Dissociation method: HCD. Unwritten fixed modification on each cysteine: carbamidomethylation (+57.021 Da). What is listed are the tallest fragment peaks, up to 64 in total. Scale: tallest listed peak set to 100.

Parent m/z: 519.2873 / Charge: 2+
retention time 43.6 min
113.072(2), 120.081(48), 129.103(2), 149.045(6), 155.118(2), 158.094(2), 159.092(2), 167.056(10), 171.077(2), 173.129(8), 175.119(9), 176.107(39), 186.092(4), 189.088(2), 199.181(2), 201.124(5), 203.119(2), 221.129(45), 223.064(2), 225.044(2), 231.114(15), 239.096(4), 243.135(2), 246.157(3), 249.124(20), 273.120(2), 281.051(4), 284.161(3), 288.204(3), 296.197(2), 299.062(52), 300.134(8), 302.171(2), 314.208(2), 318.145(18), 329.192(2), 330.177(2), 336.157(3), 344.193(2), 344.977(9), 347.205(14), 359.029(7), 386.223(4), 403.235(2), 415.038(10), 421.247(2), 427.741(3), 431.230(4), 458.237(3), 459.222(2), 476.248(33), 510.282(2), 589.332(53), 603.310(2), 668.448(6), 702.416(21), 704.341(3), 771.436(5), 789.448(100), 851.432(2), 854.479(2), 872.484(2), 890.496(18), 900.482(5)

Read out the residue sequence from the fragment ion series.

In neutral form, the 2+ precursor at m/z 519.2873 has a mass of 1036.560 Da.

y series (read from the C-terminus; start 19.018, water plus a proton):
y1 175.119: +156.101 = R
y2 246.157: +71.038 = A
y3 347.205: +101.048 = T
y4 476.248: +129.043 = E
y5 589.332: +113.084 = L/I
y6 702.416: +113.084 = L/I
y7 789.448: +87.032 = S
y8 890.496: +101.048 = T
What remains between the final y ion and the whole peptide (MH+)? 147.07 = F

Reading the b ions from the N-terminus, with a proton (1.007) as the start:
b2 249.124: +248.117 = a gap consistent with F + T
b3 336.157: +87.033 = S

Calculated mass 1036.555 Da; matched peptide FTSLLETAR. The ladders do not distinguish L from I.

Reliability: 0.99
Peak labels:
| m/z | ion |
|---|---|
| 120.081 | immonium F |
| 158.094 | y1-NH3 |
| 171.077 | internal TS-H2O |
| 173.129 | internal SL-CO |
| 175.119 | y1 |
| 189.088 | internal TS |
| 201.124 | internal SL |
| 221.129 | a2 |
| 231.114 | b2-H2O |
| 243.135 | internal LE |
| 246.157 | y2 |
| 249.124 | b2 |
| 284.161 | internal TSL-H2O |
| 296.197 | internal SLL-H2O |
| 302.171 | internal TSL |
| 314.208 | internal SLL |
| 318.145 | b3-H2O |
| 329.192 | y3-H2O |
| 330.177 | y3-NH3 |
| 336.157 | b3 |
| 347.205 | y3 |
| 386.223 | y7-H2O++ |
| 431.230 | b4-H2O |
| 458.237 | y4-H2O |
| 459.222 | y4-NH3 |
| 476.248 | y4 |
| 510.282 | p-H2O++ |
| 589.332 | y5 |
| 702.416 | y6 |
| 771.436 | y7-H2O |
| 789.448 | y7 |
| 872.484 | y8-H2O |
| 890.496 | y8 |